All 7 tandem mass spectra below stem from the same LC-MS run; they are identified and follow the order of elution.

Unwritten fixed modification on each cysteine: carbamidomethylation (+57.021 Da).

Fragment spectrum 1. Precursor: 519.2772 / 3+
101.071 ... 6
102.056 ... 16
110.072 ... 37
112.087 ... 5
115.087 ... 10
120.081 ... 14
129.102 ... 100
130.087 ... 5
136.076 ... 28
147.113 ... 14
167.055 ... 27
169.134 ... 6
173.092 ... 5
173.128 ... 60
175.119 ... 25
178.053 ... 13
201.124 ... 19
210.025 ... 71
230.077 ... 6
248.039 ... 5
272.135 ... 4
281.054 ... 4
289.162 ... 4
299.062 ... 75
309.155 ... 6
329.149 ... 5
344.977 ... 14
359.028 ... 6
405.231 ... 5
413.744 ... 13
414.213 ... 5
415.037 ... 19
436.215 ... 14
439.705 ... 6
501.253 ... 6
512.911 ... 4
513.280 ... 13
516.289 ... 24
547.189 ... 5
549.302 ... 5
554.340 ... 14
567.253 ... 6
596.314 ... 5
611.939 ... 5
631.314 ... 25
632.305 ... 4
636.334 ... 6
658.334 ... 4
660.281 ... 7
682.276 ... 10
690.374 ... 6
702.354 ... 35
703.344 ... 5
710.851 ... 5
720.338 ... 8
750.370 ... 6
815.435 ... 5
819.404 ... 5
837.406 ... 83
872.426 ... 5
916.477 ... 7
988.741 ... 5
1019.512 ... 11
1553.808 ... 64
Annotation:
175.12	y1 +R
289.16	y2 +N
516.29	y4 +NI
631.31	y5 +D
702.35	y6 +A
815.44	y7 +L
272.14	y2-NH3
513.28	p-H2O+++
102.06	E immonium
112.09	R-NH3 immonium
ID: KNKSEGPLADNINR
Estimated probability: 0.90
Formula: C64H110N22O23; Error: -1.1 ppm; Backbone bonds with an ion: 6 of 13; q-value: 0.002; Protein match: 60S ribosomal protein L13 (ACA1_059460, L8GVI2); Protein positions: 102-115; Precursor neutral mass: 1554.810 Da; Order not shown by the fragments: K1-P7, N11-I12

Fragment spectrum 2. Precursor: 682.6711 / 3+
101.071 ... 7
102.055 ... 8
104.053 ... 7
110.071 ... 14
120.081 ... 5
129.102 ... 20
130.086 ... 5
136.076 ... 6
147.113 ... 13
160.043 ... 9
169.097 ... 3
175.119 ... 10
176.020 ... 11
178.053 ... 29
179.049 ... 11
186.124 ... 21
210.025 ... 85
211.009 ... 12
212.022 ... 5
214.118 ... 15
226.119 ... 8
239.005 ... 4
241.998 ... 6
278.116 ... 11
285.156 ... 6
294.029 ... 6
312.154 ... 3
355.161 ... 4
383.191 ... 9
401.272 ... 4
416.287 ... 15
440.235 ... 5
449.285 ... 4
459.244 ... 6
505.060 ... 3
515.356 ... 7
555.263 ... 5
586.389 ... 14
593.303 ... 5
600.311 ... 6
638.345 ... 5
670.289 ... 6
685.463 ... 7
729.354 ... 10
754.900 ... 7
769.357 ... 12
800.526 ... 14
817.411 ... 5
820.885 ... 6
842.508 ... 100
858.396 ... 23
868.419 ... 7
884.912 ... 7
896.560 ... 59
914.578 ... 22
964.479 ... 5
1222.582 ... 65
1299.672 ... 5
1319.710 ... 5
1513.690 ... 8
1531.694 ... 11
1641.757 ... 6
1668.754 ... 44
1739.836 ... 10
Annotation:
175.12	y1 +R
440.24	y3 +QH
555.26	y4 +D
670.29	y5 +D
769.36	y6 +V
868.42	y7 +V
1222.58	y10 +PEQ
214.12	b2 +NV
285.16	b3 +A
186.12	a2
101.07	Q immonium
102.06	E immonium
110.07	H immonium
ID: NVAGPQGTVPEQVVDDQHR
Estimated probability: 0.99
Formula: C85H136N28O31; Error: -0.6 ppm; Backbone bonds with an ion: 9 of 18; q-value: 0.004; Protein match: NADbinding domain 4 domain containing protein (ACA1_115880, L8H4L6); Protein positions: 793-811; Precursor neutral mass: 2044.991 Da; Order not shown by the fragments: N1-V2, G4-V9, P10-Q12, Q17-H18

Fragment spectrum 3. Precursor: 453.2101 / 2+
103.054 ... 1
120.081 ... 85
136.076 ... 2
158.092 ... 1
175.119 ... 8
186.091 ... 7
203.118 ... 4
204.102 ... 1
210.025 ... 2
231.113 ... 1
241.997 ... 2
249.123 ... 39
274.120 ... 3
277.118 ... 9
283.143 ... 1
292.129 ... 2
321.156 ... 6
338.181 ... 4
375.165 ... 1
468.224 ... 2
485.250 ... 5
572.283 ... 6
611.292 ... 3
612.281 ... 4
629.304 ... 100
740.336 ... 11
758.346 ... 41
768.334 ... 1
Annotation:
175.12	y1 +R
338.18	y2 +Y
485.25	y3 +F
572.28	y4 +S
629.30	y5 +G
758.35	y6 +E
277.12	b2 +FE
158.09	y1-NH3
321.16	y2-NH3
468.22	y3-NH3
611.29	y5-H2O
612.28	y5-NH3
740.34	y6-H2O
249.12	a2
274.12	internal GSF-H2O
292.13	internal GSF
120.08	F immonium
136.08	Y immonium
ID: FEGSFYR
Estimated probability: 0.99
Formula: C43H56N10O12; Error: -2.5 ppm; Backbone bonds with an ion: 6 of 6; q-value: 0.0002; Protein match: Hsp20/alpha crystallin superfamily protein (ACA1_390590, L8GQ10); Protein positions: 131-137; Precursor neutral mass: 904.406 Da; Order not shown by the fragments: none

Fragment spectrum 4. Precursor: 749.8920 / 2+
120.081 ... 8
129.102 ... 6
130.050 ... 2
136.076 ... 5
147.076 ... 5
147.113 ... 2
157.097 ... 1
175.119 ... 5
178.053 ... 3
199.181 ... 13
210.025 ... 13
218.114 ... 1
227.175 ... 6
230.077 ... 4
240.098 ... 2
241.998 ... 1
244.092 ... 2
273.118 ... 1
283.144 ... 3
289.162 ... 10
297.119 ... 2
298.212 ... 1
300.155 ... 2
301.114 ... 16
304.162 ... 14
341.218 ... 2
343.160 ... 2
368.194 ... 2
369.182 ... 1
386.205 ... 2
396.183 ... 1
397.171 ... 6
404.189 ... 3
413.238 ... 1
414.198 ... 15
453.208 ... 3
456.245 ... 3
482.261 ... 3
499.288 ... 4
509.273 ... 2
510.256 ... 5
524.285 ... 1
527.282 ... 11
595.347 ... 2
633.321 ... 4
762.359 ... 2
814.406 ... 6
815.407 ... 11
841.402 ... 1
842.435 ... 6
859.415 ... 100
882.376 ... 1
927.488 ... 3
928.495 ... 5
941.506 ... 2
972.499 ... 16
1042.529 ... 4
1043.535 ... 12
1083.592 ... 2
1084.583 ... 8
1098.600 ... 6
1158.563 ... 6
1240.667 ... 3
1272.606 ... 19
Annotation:
175.12	y1 +R
304.16	y2 +E
633.32	y5 +TID
762.36	y6 +E
859.42	y7 +P
972.50	y8 +I
1043.54	y9 +A
1158.56	y10 +D
1272.61	y11 +N
227.18	b2 +LI
341.22	b3 +N
456.25	b4 +D
527.28	b5 +A
841.40	y7-H2O
509.27	b5-H2O
510.26	b5-NH3
199.18	a2
499.29	a5
230.08	internal ND
300.16	internal DAI
301.11	internal NDA
343.16	internal IND
414.20	internal INDA
ID: LINDAIPETIDER
Estimated probability: 0.99
Formula: C64H107N17O24; Error: +1.3 ppm; Backbone bonds with an ion: 9 of 12; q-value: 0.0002; Protein match: Fimbrin (ACA1_095080, L8GJG4); Protein positions: 66-78; Precursor neutral mass: 1497.769 Da; Order not shown by the fragments: T9-D11

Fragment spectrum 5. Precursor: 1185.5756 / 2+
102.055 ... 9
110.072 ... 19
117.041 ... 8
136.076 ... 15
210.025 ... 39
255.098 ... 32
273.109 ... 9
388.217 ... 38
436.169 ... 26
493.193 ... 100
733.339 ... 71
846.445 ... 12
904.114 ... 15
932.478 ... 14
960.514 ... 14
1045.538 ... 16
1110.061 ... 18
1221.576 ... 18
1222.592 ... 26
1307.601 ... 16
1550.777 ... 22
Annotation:
388.22	y4
733.34	y7 +SEE
1221.58	y11
273.11	b2 +[+42.0106]-TE
436.17	b3 +Y
493.19	b4 +G
255.10	b2-H2O
102.06	E immonium
136.08	Y immonium
ID: [+42.0106]-TEYGVQTTNLFDLLSEEGPSK
Estimated probability: 0.90
Formula: C104H160N24O39; Error: +3.9 ppm; Backbone bonds with an ion: 6 of 20; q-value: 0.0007; Protein match: Hyaluronan / mrna binding family protein (ACA1_114580, L8H3M3); Protein positions: 2-22; Precursor neutral mass: 2369.137 Da; Order not shown by the fragments: T1-E2, V5-L10, F11-L14, S15-E17, G18-K21

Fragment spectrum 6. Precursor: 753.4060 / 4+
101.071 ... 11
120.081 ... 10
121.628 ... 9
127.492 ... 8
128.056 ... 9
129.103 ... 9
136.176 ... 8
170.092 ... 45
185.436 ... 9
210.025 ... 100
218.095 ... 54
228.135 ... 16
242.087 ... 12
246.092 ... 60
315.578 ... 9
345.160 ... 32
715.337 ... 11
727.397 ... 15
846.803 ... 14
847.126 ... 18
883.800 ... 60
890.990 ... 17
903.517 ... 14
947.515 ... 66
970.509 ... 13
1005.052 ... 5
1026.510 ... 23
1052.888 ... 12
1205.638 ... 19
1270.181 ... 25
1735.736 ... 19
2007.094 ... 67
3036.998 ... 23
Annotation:
1026.51	y9
727.40	y13++
890.99	y16++ +DVL
947.52	y17++ +L
2007.09	y18 +L
846.80	y23+++
246.09	b2 +NM
345.16	b3 +V
218.10	a2
228.14	internal VQ
101.07	Q immonium
ID: NMVQETTSLLLDVLKGNKPEEGPLQTR
Estimated probability: 0.90
Formula: C129H220N36O44S; Error: +4.8 ppm; Backbone bonds with an ion: 8 of 26; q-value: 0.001; Protein match: Clathrin heavy chain (ACA1_167070, L8H0U7); Protein positions: 556-582; Precursor neutral mass: 3009.595 Da; Order not shown by the fragments: N1-M2, E5-L9, D12-L14, K15-K18, P19-R27

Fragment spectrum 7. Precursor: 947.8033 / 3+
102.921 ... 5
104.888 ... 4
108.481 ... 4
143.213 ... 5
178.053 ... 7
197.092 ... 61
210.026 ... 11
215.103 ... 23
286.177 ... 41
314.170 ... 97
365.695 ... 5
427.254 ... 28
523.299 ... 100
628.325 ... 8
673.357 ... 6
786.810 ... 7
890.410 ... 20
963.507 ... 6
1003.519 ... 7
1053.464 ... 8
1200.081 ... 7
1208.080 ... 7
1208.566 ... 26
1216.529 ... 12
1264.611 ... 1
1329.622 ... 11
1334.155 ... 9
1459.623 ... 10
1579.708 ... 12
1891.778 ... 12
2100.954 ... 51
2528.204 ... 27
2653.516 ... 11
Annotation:
523.30	y5
890.41	y8 +HDD
1053.46	y9 +Y
1216.53	y10 +Y
1329.62	y11 +L
2100.95	y18
1208.08	y21++ +NSL
2528.20	y22 +L
1264.61	y22++
215.10	b2 +[+42.0106]-TA
314.17	b3 +V
427.25	b4 +L
628.33	b6 +NS
1208.57	b21++
197.09	b2-H2O
1200.08	b21-NH3++
286.18	a3
ID: [+42.0106]-TAVLNSLGLETLEELYYHDDPHAAK
Estimated probability: 0.90
Formula: C127H193N31O43; Error: +0.4 ppm; Backbone bonds with an ion: 11 of 24; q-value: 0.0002; Protein match: SAP domain-containing protein (ACA1_184730, L8H562); Protein positions: 2-26; Precursor neutral mass: 2840.388 Da; Order not shown by the fragments: T1-A2, N5-S6, G8-E14, H18-D20, H22-K25

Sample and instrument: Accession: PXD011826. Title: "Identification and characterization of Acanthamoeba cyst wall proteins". Organism(s): Acanthamoeba castellanii str. Neff. Proteomic identification of cyst wall proteins of Acanthamoeba castellanii from purified mature cyst walls. Biological replicates were digested in solution or in gel with trypsin or chymotrypsin and analysed by LC-MS/MS to identify lectin families. The sample: strain: Neff; material: purified mature cyst walls. The protease used was trypsin.